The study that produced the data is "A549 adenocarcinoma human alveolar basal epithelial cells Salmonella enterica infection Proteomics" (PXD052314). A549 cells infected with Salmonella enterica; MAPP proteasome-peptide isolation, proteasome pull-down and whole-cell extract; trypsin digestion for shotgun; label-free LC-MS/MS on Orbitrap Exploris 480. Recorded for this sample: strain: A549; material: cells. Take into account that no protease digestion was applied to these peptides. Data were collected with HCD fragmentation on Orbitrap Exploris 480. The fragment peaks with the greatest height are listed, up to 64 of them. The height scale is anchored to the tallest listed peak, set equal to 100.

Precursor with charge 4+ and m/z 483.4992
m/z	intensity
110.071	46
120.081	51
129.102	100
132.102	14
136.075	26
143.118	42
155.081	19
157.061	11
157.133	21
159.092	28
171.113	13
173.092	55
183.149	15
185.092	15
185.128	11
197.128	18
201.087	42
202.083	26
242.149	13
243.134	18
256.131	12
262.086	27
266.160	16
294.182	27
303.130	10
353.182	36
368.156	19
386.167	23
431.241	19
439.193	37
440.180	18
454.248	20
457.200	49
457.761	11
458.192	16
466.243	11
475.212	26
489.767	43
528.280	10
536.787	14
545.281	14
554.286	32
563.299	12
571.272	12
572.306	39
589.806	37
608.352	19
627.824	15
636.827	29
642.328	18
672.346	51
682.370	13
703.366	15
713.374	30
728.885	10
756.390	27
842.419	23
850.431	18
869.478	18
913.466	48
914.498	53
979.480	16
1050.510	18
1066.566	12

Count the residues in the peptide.
Residues: 17.

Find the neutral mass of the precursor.
That works out to 1929.968 Da: (m/z − 1.00728) × 4.

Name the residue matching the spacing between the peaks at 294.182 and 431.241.
The peaks are 137.059 apart, matching histidine (H) with residue mass 137.059.

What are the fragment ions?
294.182: y2, 431.241: y3, 536.787: y8²⁺, 572.306: y9²⁺, 672.346: y11²⁺, 728.885: y12²⁺, 202.083: b2, 303.130: b3, 475.212: b5, 636.827: b12²⁺, 642.328: y5-NH3, 528.280: y8-NH3²⁺, 563.299: y9-H2O²⁺, 913.466: y16-H2O²⁺, 386.167: b4-H2O, 457.200: b5-H2O, 458.192: b5-NH3, 571.272: b6-NH3, 110.071: imm. H, 120.081: imm. F, 159.092: imm. W

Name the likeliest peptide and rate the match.
SNTTAIAEAWARLDHKF, 0.99

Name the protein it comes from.
Tubulin alpha-1A chain (TUBA1A, Q71U36, Homo sapiens), residues 379 to 395; number of other genes with the same peptide: 4.

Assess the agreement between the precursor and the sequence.
Compared with the calculated m/z (483.4997), the error amounts to -1.0 ppm.

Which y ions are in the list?
y2, y3, y8, y9, y11 and y12.

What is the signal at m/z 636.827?
The peak at m/z 636.827 is b12²⁺: the first 12 residues (SNTTAIAEAWAR), charge 2+.